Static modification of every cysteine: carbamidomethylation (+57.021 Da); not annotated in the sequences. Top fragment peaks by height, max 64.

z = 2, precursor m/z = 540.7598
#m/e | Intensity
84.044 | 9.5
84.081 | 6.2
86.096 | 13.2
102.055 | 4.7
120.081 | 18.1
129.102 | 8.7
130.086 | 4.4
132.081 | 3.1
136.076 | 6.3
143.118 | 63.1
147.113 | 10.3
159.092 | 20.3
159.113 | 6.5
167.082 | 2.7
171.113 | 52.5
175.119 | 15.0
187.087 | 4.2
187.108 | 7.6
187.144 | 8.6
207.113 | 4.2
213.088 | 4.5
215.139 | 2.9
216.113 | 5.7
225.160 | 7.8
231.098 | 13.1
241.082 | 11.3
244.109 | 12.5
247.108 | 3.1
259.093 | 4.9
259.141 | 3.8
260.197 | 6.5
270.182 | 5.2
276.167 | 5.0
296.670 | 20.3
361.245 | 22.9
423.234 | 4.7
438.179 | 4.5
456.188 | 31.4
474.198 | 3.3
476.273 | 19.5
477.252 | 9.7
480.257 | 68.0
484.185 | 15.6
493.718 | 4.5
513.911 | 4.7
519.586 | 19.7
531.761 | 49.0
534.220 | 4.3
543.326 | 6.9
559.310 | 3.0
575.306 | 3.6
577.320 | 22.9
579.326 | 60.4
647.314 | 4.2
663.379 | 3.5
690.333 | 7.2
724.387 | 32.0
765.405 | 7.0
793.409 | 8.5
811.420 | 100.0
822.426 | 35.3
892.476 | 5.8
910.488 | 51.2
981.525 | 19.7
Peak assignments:
175.12 y1 +R
276.17 y2 +T
423.23 y3 +F
480.26 y4 +G
579.33 y5 +V
765.41 y6 +W
822.43 y7 +G
259.09 b2 +EE
259.14 y2-NH3
241.08 b2-H2O
484.19 b4-H2O
102.06 a1
231.10 a2
84.04 imm(E-H2O)
120.08 imm(F)
159.09 imm(W)
Possible identities:
1. EEGWVGFTR (high)
Modified residues: none
Elemental formula: C49H69N13O15
Monoisotopic mass: 1079.5036 Da
Precursor mass error: +1.3 ppm
Intensity explained: 29%
Bonds covered: 7 of 8
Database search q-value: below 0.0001

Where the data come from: Sampled organism(s): Lathyrus oleraceus. Conditions of this sample: material: chloroplast membrane fraction; extract: sucrose gradient membrane fraction, in-gel tryptic digest. The protein sample was treated with trypsin for digestion. For these measurements the instrument was Orbitrap Eclipse.